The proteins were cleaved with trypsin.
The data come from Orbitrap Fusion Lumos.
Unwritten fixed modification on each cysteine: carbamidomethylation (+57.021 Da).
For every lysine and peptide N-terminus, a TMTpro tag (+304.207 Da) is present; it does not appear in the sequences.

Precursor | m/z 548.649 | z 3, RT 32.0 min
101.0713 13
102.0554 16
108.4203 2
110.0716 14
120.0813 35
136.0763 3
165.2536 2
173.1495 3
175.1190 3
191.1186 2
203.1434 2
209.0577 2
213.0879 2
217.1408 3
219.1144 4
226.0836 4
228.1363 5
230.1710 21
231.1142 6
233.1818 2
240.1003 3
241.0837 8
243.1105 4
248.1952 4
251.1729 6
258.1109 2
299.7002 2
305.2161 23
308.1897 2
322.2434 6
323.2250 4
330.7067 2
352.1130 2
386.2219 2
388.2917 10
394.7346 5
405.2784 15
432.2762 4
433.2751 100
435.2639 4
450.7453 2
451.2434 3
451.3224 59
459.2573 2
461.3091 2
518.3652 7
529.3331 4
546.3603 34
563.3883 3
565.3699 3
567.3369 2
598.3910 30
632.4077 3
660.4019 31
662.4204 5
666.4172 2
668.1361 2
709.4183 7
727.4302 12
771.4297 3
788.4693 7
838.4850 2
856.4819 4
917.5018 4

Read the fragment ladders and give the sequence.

For the precursor at m/z 548.649 in charge state 3+, the neutral mass is 1642.925 Da.

Starting from water plus a proton (19.018), the y series reads from the C-terminus:
y1 451.3224: +432.3046 = K(+304.21)
y2 598.3910: +147.0686 = F
y3 727.4302: +129.0392 = E
y4 856.4819: +129.0517 = E
MH+ minus the last y ion: 787.45 = an unread stretch

b ladder, starting at 1.007 for a proton, read from the N-terminus:
b1 433.2751: +432.2678 = Q with the terminal +304.21
b2 546.3603: +113.0852 = L/I
b3 660.4019: +114.0416 = N
b4 788.4693: +128.0674 = Q
b5 917.5018: +129.0325 = E
Subtracting water and the last b ion from MH+: 708.42 = an unread stretch

The matched sequence, QINQEEFK, has a theoretical mass of 1642.918 Da. Telling L from I takes more than these masses.

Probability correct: 99%
Assigned peaks: Imm-Q 101.0713 | Imm-E 102.0554 | Imm-F 120.0813 | int. IN 228.1363 | int. QE-H2O 240.1003 | int. NQ 243.1105 | int. QE 258.1109 | y2^2+ 299.7002 | cleaved tag 305.2161 | a1 405.2784 | b1 433.2751 | y1 451.3224 | a2 518.3652 | b2-NH3 529.3331 | b2 546.3603 | y2 598.3910 | a3 632.4077 | b3 660.4019 | y3-H2O 709.4183 | y3 727.4302 | b4-NH3 771.4297 | b4 788.4693 | y4 856.4819 | b5 917.5018